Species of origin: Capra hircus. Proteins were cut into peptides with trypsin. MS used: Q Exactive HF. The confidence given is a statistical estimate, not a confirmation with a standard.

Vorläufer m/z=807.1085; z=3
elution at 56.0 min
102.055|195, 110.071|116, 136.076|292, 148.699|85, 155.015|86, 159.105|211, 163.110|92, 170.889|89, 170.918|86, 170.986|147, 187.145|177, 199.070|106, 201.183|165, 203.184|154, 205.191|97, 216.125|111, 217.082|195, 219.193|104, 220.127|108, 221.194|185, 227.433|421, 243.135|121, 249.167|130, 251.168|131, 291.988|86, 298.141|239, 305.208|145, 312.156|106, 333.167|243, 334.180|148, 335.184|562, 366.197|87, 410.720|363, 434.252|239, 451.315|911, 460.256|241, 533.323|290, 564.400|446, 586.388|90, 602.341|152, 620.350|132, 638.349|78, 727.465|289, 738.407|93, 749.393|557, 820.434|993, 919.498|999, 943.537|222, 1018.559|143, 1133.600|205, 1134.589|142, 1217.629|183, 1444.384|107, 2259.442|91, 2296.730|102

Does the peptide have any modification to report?
Yes. Modification(s): an iTRAQ 8-plex tag on the N-terminus and an iTRAQ 8-plex tag on K16.

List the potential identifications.
[iTRAQ8plex]-EVSEAVVDTLESEYLK[iTRAQ8plex] - near certain

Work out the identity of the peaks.
b6 919.498; b5 820.434; y1 451.315; b4 749.393; y2 564.400; imm. Y 136.076; b2 533.323; y3 727.465; b1 434.252; y5 943.537; b8 1133.600; internal SE 217.082; imm. E 102.055; b3-H2O 602.341; intact tag 305.208; b7 1018.559; b3 620.350; internal SE-H2O 199.070

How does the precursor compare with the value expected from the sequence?
The calculated m/z equals 807.1070; accordingly, the error equals +1.9 ppm.

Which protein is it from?
Basement membrane-specific heparan sulfate proteoglycan core protein (A0A8C2SDJ3), residues 110 to 125; it is shared, with other genes numbering 1.

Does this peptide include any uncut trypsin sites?
The peptide contains none.